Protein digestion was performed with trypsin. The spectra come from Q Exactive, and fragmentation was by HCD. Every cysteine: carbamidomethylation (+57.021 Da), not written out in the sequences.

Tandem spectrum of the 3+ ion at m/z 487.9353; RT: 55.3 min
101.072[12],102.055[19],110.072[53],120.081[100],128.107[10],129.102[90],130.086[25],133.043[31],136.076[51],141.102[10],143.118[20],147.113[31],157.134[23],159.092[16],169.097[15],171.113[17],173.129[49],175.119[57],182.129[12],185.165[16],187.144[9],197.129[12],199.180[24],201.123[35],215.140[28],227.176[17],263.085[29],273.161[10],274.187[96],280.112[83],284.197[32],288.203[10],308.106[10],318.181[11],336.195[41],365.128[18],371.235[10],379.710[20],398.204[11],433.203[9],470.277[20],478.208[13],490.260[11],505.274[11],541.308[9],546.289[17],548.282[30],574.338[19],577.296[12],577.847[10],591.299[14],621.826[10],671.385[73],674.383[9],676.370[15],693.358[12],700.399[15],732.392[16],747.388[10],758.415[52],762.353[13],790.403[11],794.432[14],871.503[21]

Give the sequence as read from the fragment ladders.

The uncharged mass of the precursor at m/z 487.9353 (3+) is 1460.784 Da.

y series | from C-terminus | start H2O + H+ (19.018):
y1 175.119: +156.101 = R
y2 274.187: +99.068 = V
y 574.338: +300.151 = a gap of unknown composition
y 671.385: +97.047 = P
y 758.415: +87.030 = S
y 871.503: +113.088 = L/I
Step from the last y ion to MH+: 590.29 = a gap of unknown composition

Here is the b series, read from the N-terminus and starting from a proton (1.007):
b2 308.106: +307.099 = a gap, perhaps C(+57.02) + F
b3 365.128: +57.022 = G
b4 478.208: +113.080 = L/I
b5 591.299: +113.091 = L/I

The steps fix [307.099]GLLLSP[300.151]VR, where a mass stands for residues that they leave open. L stands for leucine or isoleucine, which have the same mass.

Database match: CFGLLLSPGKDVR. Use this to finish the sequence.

C[Carbamidomethyl]F weighs 307.099, for the gap of 307.099.
GKD weighs 300.143, for the gap of 300.151.
The peptide's calculated mass is 1460.781 Da.

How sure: secure, 99%
Assigned peaks: 120.081 = imm F | 133.043 = a1+ | 143.118 = internal-GL-CO | 171.113 = internal-GL | 173.129 = internal-LS-CO | 175.119 = y1+ | 199.180 = internal-LL-CO | 201.123 = internal-LS | 227.176 = internal-LL | 274.187 = y2+ | 280.112 = a2+ | 284.197 = internal-GLL | 308.106 = b2+ | 318.181 = internal-FGL | 336.195 = y6++ | 365.128 = b3+ | 379.710 = y7++ | 398.204 = internal-PGKD | 478.208 = b4+ | 574.338 = y5+ | 577.847 = y11++ | 591.299 = b5+ | 671.385 = y6+ | 758.415 = y7+ | 871.503 = y8+